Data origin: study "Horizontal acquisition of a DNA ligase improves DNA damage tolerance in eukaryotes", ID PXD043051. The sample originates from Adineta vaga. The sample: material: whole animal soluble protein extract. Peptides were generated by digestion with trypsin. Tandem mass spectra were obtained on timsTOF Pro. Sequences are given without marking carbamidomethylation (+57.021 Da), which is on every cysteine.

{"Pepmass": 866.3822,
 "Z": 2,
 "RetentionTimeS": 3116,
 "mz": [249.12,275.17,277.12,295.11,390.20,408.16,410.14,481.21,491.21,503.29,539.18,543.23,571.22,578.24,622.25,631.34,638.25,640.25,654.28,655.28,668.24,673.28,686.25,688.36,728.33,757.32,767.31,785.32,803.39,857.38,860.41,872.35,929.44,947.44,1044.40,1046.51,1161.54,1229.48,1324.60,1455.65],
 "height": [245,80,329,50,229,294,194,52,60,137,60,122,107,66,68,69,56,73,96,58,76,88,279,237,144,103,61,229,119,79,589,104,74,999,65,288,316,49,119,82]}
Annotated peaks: {"275.17": "y2 +QK", "390.20": "y3 +D", "503.29": "y4 +I", "631.34": "y5 +Q", "688.36": "y6 +G", "803.39": "y7 +D", "860.41": "y8 +G", "947.44": "y9 +S", "1046.51": "y10 +V", "1161.54": "y11 +D", "1324.60": "y12 +Y", "1455.65": "y13 +M", "728.33": "y13++", "277.12": "b2 +FE", "408.16": "b3 +M", "571.22": "b4 +Y", "686.25": "b5 +D", "785.32": "b6 +V", "872.35": "b7 +S", "1044.40": "b9 +GD", "1229.48": "b11 +GQ", "929.44": "y9-H2O", "654.28": "y12-NH3++", "668.24": "b5-H2O", "767.31": "b6-H2O", "249.12": "a2", "543.23": "a4", "757.32": "a6", "857.38": "prec-H2O++", "295.11": "int MY", "410.14": "int MYD", "539.18": "int EMYD"}
Assignment: FEMYDVSGDGQIDQK - 99%
PTMs: none
Theoretical neutral mass: 1730.7458 Da
Precursor error: +2.4 ppm
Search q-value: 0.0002
Precursor neutral mass: 1730.750 Da
Peptide ends: one end was not made by the enzyme